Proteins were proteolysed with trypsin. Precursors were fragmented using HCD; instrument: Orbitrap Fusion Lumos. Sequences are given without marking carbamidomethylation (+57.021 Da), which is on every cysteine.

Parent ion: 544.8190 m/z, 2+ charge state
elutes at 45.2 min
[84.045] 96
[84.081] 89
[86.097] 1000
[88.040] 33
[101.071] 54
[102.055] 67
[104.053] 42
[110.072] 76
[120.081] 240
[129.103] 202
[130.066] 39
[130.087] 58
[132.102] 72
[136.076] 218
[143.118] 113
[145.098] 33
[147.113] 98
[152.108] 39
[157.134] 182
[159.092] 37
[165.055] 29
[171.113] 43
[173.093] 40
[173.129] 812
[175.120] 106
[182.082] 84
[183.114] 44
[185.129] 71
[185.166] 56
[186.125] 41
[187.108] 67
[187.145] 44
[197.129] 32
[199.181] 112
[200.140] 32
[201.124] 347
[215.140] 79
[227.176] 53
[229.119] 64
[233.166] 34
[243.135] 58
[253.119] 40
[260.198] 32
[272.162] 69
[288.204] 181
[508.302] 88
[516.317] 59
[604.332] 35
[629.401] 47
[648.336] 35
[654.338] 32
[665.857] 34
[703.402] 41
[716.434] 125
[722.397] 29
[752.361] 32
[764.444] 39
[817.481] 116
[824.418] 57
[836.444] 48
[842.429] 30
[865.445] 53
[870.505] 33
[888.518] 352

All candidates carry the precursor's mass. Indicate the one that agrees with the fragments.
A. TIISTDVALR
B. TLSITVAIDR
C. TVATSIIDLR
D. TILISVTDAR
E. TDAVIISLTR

C. Match counts for b and y ions: 3 for A, 2 for B, 9 for C, 3 for D and 1 for E.

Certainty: 0.99
Peak assignments: 175.120 is y1, 288.204 is y2, 516.317 is y4, 629.401 is y5, 716.434 is y6, 817.481 is y7, 888.518 is y8, 201.124 is b2, 272.162 is b3, 870.505 is y8-H2O, 183.114 is b2-H2O, 173.129 is a2, 143.118 is int. VA-CO, 145.098 is int. AT-CO, 171.113 is int. VA, 173.093 is int. AT, 199.181 is int. II-CO, 227.176 is int. II, 229.119 is int. ID, 86.097 is immonium L/I, 88.040 is immonium D